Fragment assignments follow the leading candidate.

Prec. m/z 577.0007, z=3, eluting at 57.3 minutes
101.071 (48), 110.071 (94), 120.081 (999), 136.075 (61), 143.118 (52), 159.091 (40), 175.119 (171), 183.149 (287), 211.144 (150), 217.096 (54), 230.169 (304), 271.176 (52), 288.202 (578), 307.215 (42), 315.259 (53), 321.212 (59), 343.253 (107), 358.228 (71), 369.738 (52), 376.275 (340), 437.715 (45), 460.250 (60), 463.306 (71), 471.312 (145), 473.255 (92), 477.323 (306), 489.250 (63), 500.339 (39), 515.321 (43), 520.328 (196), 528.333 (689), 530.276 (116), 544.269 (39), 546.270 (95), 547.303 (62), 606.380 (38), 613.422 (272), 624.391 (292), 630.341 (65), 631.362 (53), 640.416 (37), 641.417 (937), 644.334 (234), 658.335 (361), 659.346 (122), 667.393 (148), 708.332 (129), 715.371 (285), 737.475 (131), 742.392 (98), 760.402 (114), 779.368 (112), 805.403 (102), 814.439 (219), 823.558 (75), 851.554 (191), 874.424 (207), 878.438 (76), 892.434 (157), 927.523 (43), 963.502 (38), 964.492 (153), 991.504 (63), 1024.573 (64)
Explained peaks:
  175.119 y1
  288.202 y2
  708.332 y6
  779.368 y7
  878.438 y8
  343.253 b1
  471.312 b2
  528.333 b3
  641.417 b4
  851.554 b6
  271.176 y2-NH3
  644.334 y6-CH4SO
  715.371 y7-CH4SO
  814.439 y8-CH4SO
  927.523 y9-CH4SO
  1024.573 y10-CH4SO
  624.391 b4-NH3
  315.259 a1
  500.339 a3
  613.422 a4
  823.558 a6
  101.071 imm. Q
  230.169 cleaved tag
Sequence: (+229.16)-LQGLPIVAGTM(+15.99)DIR
Probability correct: 99%
Next best: none found
Modified residues: a TMT 6/10/11-plex tag on the N-terminus and oxidation on M11
Chemical formula: C73[13C]4H134N19[15N]O22S
Error: -0.2 ppm
Intensity explained: 49%
Bonds covered: 9 of 13
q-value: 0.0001
Protein match: RNA-binding protein 12 (RBM12, Q9NTZ6)
Order not fixed by the main ion series: P5-I6, G9-D12
Looks chimeric with: (+229.16)-SGDGITFGVFGSK(+229.16) (3+), giving y1 376.275, y2 463.306, b3 489.250, y3 520.328, b4 546.270, y4 667.393, b6 760.402, b8 964.492

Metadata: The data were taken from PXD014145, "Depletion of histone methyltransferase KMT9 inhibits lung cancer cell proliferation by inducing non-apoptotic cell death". The sample originates from Homo sapiens. The sample: strain: A549; material: cells; time: 3 days after transfection; medium: DMEM with 10% fetal calf serum; mixed conditions: siControl and siKMT9alpha knock-down, 4 replicates each. Protein digestion was performed with trypsin. The fragmentation method was HCD, and the measurements were made on Q Exactive.